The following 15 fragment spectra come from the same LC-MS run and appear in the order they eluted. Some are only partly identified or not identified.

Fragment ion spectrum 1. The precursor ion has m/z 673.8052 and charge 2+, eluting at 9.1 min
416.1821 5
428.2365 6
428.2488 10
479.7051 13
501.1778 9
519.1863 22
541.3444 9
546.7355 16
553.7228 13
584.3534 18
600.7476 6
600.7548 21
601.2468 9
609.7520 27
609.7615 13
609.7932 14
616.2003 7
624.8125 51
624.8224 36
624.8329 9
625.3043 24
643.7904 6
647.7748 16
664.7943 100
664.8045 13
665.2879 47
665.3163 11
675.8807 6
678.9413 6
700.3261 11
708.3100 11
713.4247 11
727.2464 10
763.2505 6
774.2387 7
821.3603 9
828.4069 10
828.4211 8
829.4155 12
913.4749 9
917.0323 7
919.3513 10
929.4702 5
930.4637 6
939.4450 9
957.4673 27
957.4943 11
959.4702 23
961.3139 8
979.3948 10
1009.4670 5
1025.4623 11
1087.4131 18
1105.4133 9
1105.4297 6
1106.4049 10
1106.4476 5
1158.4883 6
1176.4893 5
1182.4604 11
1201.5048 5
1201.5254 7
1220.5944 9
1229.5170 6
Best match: unassigned
Neutral mass: 1345.596 Da

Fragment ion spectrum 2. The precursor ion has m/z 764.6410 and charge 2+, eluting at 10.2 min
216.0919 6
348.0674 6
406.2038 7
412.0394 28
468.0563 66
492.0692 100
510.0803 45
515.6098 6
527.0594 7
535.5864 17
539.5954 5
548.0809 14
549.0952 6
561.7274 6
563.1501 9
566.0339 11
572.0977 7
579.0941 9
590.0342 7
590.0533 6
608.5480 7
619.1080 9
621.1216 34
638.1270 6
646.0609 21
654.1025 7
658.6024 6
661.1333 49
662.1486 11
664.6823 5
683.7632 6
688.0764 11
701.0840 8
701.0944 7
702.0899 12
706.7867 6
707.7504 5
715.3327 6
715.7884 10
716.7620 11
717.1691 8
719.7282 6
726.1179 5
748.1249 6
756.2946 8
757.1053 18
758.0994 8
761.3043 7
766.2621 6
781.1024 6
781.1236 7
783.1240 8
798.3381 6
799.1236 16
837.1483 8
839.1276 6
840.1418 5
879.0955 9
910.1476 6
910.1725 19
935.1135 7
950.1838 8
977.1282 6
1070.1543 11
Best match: unidentified
Neutral mass: 1527.267 Da

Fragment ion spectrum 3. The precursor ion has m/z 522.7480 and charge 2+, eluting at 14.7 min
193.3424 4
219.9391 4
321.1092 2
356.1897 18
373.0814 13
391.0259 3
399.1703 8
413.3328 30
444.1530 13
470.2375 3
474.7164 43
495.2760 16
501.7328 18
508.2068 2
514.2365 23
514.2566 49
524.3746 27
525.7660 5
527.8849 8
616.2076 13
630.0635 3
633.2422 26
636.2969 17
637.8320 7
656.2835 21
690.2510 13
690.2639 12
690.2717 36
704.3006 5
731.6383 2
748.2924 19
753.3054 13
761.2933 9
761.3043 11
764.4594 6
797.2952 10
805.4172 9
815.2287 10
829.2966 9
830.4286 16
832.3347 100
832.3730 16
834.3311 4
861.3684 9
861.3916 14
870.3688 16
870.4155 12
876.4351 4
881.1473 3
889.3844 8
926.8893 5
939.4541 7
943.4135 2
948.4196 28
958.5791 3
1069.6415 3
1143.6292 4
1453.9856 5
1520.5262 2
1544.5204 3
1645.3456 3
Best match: LVAAGSY(+79.97)QR
Conf.: confident
Modifications: phosphorylation on Y7; Precursor mass error: +1.3 ppm; Intensity explained: 25%; Bond coverage: 5 of 8; Neutral mass: 1043.481 Da; Order not shown by the fragments: L1-V2, S6-Q8
Peak assignments: 514.2365: precursor-NH3++, 616.2076: y4-NH3, 633.2422: y4, 690.2639: y5, 761.2933: y6, 832.3347: y7, 870.3688: b8

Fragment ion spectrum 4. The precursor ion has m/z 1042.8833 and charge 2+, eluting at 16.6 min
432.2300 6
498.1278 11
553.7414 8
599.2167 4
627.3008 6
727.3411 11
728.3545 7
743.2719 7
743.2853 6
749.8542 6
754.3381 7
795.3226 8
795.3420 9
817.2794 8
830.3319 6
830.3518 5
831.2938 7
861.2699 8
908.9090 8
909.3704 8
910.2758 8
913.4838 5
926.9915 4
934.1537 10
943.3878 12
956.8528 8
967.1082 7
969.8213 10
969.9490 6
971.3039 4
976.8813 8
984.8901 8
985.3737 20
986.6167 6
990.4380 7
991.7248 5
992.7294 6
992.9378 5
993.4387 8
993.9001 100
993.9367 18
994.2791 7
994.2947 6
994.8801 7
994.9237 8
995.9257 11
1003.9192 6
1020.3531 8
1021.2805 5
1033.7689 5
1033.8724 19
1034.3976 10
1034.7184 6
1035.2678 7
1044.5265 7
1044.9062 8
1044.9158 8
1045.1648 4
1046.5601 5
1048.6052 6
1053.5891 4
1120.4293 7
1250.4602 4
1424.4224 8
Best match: unidentified
Neutral mass: 2083.752 Da

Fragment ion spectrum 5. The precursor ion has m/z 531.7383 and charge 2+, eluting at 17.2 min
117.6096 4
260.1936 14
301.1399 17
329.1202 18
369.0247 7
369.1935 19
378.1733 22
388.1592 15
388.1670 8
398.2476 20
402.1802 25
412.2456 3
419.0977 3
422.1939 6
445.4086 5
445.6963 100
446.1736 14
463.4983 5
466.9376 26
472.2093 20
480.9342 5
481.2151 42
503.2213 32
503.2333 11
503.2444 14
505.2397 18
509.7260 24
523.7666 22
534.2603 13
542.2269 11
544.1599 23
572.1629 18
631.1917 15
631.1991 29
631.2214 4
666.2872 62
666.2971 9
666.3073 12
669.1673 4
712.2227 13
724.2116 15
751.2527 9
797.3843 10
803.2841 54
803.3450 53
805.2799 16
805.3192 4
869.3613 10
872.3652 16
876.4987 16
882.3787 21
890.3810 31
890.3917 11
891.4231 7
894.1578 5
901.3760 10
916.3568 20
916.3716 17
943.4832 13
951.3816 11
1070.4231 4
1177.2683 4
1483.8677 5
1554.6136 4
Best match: TASHYY(+79.97)IK
Conf.: fairly confident
Modifications: phosphorylation on Y6; Precursor mass error: +3.5 ppm; Intensity explained: 49%; Bond coverage: 7 of 7; Neutral mass: 1061.462 Da; Order not shown by the fragments: none
Peak assignments: 260.1936: y2, 388.1592: int(SHY), 402.1802: y5++, 445.6963: y6++, 472.2093: y7-H2O++, 481.2151: y7++, 503.2213: y3, 542.2269: b5-H2O, 544.1599: int(HYY(+79.97)), 631.1917: int(SHYY(+79.97)), 666.2872: y4, 803.2841: b6, 803.3450: y5, 872.3652: y6-H2O, 890.3810: y6, 916.3568: b7

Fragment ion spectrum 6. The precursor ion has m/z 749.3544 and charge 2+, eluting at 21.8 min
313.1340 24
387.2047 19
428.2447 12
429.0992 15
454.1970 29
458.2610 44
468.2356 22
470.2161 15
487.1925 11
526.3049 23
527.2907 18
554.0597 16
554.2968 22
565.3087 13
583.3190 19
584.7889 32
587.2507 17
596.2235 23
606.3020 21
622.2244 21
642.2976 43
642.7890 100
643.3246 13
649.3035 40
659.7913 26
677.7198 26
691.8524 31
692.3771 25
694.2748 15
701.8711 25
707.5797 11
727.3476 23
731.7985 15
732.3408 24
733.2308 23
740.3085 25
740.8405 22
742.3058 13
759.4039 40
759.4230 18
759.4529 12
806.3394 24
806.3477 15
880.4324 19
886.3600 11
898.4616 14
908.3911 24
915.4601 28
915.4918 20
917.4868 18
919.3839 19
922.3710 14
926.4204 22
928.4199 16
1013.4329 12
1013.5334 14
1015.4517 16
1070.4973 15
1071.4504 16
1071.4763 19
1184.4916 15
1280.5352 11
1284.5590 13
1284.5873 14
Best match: TLNGVSS(+79.97)PPHPSPK
Conf.: tentative
Not ruled out: TLNGVS(+79.97)SPPHPSPK (doubtful)
Same sequence; the site is what is uncertain.
Neutral mass: 1496.694 Da
Peak assignments for the leading candidate: 428.2447: y4, 554.2968: b6-H2O, 565.3087: y5, 642.2976: y12++, 740.8405: precursor-NH3++, 759.4230: y7, 908.3911: y8-H2O, 915.4601: y9-H3PO4, 926.4204: y8, 1013.4329: y9

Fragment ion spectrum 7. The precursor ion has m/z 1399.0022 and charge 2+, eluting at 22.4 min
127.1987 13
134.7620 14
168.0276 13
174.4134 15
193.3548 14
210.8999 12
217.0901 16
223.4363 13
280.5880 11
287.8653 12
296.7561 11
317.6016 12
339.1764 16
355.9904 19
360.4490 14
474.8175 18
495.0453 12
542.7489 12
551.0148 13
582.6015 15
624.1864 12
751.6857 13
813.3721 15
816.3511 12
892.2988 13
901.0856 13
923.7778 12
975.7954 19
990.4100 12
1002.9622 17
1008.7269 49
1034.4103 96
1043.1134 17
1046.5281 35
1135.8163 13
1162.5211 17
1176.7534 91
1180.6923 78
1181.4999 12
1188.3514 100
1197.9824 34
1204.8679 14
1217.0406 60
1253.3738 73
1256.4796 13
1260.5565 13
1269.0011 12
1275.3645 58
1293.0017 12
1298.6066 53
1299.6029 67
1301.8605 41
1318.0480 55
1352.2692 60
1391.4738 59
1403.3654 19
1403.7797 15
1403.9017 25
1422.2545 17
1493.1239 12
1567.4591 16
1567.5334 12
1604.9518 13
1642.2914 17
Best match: unassigned
Neutral mass: 2795.990 Da

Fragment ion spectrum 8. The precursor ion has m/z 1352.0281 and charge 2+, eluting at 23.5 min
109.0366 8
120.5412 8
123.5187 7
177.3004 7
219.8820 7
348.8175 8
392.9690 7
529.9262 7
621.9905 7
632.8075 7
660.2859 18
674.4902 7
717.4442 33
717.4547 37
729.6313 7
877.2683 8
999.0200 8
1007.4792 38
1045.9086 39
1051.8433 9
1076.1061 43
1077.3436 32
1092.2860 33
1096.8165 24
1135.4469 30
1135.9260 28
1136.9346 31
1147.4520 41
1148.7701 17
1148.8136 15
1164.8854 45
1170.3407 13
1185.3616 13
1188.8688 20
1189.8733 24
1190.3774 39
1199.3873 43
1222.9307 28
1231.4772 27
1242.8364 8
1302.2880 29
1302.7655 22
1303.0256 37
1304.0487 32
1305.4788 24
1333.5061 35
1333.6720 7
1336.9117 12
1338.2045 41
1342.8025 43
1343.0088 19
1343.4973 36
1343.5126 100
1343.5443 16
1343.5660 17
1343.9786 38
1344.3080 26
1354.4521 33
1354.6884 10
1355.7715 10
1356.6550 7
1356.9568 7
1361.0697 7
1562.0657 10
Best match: no peptide assigned
Neutral mass: 2702.042 Da

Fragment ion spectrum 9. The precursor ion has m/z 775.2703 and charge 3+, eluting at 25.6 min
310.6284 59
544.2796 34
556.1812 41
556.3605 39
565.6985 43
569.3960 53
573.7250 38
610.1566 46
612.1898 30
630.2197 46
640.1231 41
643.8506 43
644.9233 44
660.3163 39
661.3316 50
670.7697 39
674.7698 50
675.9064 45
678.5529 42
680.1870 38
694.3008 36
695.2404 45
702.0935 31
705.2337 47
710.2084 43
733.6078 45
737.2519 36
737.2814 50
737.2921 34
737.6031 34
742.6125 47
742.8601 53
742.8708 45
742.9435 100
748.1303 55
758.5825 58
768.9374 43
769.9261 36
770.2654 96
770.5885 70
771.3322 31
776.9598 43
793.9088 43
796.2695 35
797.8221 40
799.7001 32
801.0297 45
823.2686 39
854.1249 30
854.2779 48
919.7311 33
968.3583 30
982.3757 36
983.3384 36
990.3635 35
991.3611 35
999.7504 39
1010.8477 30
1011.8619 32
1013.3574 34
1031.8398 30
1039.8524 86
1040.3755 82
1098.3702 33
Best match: none found
Neutral mass: 2322.789 Da

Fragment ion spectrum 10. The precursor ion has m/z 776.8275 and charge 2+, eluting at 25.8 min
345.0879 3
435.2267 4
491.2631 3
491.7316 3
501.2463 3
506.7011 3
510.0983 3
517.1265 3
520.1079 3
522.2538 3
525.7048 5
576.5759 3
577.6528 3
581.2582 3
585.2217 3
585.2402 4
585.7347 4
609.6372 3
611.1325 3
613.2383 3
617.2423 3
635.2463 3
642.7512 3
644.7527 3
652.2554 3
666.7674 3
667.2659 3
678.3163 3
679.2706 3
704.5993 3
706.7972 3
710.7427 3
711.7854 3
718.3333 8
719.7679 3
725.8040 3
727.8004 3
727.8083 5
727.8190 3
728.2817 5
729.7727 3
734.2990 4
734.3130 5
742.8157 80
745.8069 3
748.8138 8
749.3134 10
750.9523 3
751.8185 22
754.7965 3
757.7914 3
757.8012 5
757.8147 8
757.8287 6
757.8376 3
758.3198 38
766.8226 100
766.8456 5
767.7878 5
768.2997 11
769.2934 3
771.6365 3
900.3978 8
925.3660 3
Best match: no reliable match
Neutral mass: 1551.640 Da

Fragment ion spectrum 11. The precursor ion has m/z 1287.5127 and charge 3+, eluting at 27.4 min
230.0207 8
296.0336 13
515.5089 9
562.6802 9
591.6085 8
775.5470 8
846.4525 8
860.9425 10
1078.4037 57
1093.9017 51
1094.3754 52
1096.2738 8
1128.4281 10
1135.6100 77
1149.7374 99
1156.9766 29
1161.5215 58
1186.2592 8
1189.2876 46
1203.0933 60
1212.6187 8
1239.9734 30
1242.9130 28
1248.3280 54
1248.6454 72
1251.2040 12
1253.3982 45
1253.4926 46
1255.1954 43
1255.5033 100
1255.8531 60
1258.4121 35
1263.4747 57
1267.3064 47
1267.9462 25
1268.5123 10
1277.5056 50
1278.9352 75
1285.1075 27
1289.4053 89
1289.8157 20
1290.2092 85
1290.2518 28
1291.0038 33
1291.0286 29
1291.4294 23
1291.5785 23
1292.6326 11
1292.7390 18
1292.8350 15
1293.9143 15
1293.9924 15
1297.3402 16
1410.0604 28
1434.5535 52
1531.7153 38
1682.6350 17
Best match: none found
Neutral mass: 3859.516 Da

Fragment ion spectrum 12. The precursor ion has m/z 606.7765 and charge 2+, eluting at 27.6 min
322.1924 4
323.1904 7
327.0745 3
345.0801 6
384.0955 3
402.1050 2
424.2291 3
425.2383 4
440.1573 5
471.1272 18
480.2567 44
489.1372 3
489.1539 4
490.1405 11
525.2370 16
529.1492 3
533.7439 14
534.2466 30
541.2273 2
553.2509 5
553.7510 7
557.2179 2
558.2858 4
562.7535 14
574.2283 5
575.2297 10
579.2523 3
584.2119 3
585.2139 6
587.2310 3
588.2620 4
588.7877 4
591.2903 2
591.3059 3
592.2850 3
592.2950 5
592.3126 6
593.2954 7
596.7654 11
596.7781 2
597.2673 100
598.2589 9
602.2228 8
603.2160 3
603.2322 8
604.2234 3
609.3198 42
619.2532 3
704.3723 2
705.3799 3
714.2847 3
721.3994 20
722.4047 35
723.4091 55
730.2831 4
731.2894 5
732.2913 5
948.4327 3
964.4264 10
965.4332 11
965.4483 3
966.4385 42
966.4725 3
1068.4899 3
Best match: no peptide assigned
Neutral mass: 1211.538 Da

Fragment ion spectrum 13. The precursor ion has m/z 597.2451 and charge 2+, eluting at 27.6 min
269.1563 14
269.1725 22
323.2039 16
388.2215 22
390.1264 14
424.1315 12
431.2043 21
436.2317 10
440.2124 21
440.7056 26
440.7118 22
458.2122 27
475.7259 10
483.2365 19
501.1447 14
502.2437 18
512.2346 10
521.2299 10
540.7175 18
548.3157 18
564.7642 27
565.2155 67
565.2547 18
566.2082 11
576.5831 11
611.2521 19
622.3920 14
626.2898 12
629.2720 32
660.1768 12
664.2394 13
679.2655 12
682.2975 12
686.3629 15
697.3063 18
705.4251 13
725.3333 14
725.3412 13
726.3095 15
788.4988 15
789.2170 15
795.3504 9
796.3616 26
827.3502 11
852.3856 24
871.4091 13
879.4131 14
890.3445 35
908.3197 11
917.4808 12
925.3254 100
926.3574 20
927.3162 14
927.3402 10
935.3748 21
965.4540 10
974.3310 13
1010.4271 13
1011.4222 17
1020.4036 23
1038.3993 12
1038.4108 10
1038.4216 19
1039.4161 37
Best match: not identified
Neutral mass: 1192.476 Da

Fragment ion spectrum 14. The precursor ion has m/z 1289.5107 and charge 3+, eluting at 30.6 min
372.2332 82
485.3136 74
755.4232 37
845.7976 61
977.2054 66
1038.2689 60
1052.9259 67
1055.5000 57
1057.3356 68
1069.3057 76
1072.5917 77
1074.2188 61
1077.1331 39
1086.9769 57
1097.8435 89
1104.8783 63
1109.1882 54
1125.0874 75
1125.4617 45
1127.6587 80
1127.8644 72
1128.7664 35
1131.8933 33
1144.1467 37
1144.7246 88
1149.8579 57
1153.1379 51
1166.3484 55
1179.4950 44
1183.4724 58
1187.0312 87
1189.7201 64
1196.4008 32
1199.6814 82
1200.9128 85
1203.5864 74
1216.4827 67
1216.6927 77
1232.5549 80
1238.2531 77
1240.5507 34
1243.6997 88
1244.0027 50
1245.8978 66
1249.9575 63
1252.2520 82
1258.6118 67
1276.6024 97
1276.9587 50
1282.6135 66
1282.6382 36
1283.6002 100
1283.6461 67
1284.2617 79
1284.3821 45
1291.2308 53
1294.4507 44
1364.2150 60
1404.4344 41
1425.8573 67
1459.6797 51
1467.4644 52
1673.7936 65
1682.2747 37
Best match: unknown
Neutral mass: 3865.510 Da

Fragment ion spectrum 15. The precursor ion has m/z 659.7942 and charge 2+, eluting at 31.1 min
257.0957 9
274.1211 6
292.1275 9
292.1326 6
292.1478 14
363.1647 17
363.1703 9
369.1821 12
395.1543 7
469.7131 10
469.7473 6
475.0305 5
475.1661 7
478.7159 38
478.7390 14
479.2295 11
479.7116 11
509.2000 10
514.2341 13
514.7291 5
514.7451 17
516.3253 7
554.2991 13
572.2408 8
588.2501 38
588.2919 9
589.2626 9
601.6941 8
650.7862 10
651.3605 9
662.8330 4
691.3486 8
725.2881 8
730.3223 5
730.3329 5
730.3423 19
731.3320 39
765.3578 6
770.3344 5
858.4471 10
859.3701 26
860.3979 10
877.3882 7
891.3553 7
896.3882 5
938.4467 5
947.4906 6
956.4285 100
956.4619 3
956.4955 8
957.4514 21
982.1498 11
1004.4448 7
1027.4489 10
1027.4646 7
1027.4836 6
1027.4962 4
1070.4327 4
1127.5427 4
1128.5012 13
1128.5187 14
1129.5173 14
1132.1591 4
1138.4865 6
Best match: none found
Neutral mass: 1317.574 Da

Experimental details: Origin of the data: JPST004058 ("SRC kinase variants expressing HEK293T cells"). The specimen is from Homo sapiens. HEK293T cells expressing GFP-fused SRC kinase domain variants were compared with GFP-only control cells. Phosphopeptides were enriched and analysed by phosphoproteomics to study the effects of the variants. Sample conditions: strain: HEK293T; material: cell lysate; extract: TiO2 phosphopeptide enrichment. Digestion protease: trypsin.